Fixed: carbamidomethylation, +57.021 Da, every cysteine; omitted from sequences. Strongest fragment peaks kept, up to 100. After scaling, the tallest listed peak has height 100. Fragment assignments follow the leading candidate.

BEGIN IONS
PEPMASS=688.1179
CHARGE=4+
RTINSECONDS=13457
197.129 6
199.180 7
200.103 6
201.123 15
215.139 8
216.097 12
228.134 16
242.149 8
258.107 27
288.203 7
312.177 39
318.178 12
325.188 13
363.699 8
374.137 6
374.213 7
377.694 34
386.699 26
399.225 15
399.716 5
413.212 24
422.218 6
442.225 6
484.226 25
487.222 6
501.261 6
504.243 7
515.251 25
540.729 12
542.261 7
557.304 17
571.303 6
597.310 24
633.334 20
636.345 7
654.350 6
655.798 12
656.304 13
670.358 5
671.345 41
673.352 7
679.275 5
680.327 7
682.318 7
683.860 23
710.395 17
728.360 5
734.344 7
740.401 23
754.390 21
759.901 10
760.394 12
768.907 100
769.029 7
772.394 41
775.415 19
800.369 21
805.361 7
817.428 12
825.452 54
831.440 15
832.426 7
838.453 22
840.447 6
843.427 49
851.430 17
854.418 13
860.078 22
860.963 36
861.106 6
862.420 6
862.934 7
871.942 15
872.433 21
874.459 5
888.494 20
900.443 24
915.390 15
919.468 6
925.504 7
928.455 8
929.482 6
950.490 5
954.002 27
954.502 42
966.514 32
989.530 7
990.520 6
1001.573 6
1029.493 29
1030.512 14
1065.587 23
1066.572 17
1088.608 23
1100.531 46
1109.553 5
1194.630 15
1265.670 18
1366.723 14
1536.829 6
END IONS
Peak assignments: 312.18 y2+ | 484.23 y4+ | 597.31 y5+ | 710.40 y6+ | 838.45 y7+ | 966.51 y8+ | 1065.59 y9+ | 1194.63 y10+ | 1265.67 y11+ | 633.33 y11++ | 1366.72 y12+ | 683.86 y12++ | 740.40 y13++ | 1536.83 y14+ | 768.91 y14++ | 825.45 y15++ | 860.96 y16++ | 925.50 y17++ | 954.00 y18++ | 636.35 y18+++ | 989.53 y19++ | 557.30 b5+ | 671.35 b6+ | 772.39 b7+ | 386.70 b7++ | 843.43 b8+ | 422.22 b8++ | 900.44 b9+ | 1029.49 b10+ | 515.25 b10++ | 1100.53 b11+ | 759.90 y14-H2O++ | 760.39 y14-NH3++ | 754.39 b7-H2O+ | 377.69 b7-H2O++ | 413.21 b8-H2O++ | 442.23 b9-NH3++ | 542.26 b11-NH3++ | 197.13 LT-H2O internal | 215.14 LT internal | 216.10 TN internal | 228.13 VQ internal | 242.15 QL internal | 258.11 AGE internal | 399.23 LLGD internal | 954.50 y18++ isotope
Possible identities:
1. RIEGTNTAGEAIGLTAEVQQLLGDHR 90%
Mods: none | Calculated mass: 2748.4155 Da | Error: +9.8 ppm | Backbone bonds with an ion: 19 of 25 | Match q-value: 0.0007 | Precursor neutral mass: 2748.442 Da | Cleavage: one end was not made by the enzyme

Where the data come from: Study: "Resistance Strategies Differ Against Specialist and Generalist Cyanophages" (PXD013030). Conditions of this sample: organism: Synechococcus; treatment: cyanophage infection. The protease used was trypsin. Mass spectrometer: Q Exactive. Fragmentation method: HCD.